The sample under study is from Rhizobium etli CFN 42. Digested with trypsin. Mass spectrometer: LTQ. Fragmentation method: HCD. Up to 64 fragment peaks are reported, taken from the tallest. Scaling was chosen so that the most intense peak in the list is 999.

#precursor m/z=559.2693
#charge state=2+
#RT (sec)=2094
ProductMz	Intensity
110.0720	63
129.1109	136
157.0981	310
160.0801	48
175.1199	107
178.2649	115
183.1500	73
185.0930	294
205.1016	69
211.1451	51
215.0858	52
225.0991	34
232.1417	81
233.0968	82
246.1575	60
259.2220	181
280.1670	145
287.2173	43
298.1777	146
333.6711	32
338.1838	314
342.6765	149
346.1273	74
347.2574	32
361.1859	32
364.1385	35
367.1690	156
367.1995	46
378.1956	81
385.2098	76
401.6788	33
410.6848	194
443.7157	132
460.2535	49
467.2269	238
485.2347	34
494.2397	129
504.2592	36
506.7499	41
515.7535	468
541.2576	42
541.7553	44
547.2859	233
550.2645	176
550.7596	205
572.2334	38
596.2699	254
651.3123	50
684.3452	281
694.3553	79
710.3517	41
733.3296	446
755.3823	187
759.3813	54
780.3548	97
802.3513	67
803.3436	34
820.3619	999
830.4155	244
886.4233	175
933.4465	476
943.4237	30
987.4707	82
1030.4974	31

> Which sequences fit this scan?
SPLSHEEYR - 0.99

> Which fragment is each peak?
110.0720  immonium H
157.0981  a2+
175.1199  y1+
183.1500  int PL-CO
185.0930  b2+
211.1451  int PL
225.0991  int SH
280.1670  b3-H2O+
298.1777  b3+
338.1838  y2+
367.1690  y5++
367.1995  b4-H2O+
385.2098  b4+
401.6788  y6-H2O++
410.6848  y6++
467.2269  y3+
504.2592  b5-H2O+
506.7499  y8-H2O++
515.7535  y8++
550.2645  precursor-H2O++
550.7596  precursor-NH3++
596.2699  y4+
651.3123  b6+
733.3296  y5+
780.3548  b7+
802.3513  y6-H2O+
820.3619  y6+
933.4465  y7+
943.4237  b8+
1030.4974  y8+
Probably mixed in: MTMAHSVEGR [z=2] - y2+ 232.1417, b2+ 233.0968, y3+ 361.1859, b3+ 364.1385, y4+ 460.2535, y5+ 547.2859, b5+ 572.2334, y6+ 684.3452, y7+ 755.3823, y8+ 886.4233, y9+ 987.4707